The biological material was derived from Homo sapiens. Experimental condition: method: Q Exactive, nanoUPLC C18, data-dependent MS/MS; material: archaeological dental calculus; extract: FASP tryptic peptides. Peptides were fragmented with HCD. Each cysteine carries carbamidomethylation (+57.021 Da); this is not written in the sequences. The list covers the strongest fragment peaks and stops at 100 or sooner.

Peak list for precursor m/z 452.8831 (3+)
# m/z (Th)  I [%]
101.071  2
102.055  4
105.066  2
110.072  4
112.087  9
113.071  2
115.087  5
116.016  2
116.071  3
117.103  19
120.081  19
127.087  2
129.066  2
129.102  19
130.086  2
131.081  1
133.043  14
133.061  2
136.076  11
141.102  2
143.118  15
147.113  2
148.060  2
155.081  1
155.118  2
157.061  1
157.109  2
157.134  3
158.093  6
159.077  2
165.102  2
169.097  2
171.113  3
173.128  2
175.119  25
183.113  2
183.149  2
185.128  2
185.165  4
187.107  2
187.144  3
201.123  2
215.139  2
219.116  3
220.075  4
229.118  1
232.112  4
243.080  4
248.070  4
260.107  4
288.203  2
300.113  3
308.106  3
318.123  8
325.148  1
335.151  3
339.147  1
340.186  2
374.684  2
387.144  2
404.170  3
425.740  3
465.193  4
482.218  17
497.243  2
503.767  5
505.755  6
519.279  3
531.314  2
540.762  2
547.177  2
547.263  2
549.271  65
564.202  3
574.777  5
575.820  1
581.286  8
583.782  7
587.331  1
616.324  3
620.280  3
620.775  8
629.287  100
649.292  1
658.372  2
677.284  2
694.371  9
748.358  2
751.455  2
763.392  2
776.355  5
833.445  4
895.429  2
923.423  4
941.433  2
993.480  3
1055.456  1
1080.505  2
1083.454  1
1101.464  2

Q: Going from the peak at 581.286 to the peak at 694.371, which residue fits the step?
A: The separation is 113.085, consistent with leucine or isoleucine (L/I) at residue mass 113.084.

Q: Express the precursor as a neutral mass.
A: A neutral mass of 1355.627 Da follows from (m/z − 1.00728) × 3.

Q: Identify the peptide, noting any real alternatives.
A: {"VCSCRLVFCR": 0.99}

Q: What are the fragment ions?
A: imm. R-NH3 = 112.09; imm. F = 120.08; imm. C(cam) = 133.04; y1-H2O = 157.11; y1-NH3 = 158.09; y1 = 175.12; internal-CS-CO = 220.08; a2 = 232.11; internal-CS = 248.07; b2 = 260.11; internal-FC = 308.11; y2-NH3 = 318.12; y2 = 335.15; internal-SCR = 404.17; y6 2+ = 425.74; y3-NH3 = 465.19; y3 = 482.22; y7-NH3 2+ = 497.24; y7 2+ = 505.76; y8-NH3 2+ = 540.76; y8 2+ = 549.27; internal-CSCR = 564.20; y4 = 581.29; y9-H2O 2+ = 620.28; y9-NH3 2+ = 620.78; y9 2+ = 629.29; y5 = 694.37; a6 = 748.36; b6 = 776.36; y6-NH3 = 833.45; y7-NH3 = 993.48; y8-NH3 = 1080.51

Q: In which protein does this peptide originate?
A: Defensin alpha 4 (DEFA4, P12838), residues 64 to 73.

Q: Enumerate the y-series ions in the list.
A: y1, y2, y3, y4, y5, y6, y7, y8 and y9.

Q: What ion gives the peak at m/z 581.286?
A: Peak m/z 581.286 -> y4: the last 4 residues (VFCR), charge 1+.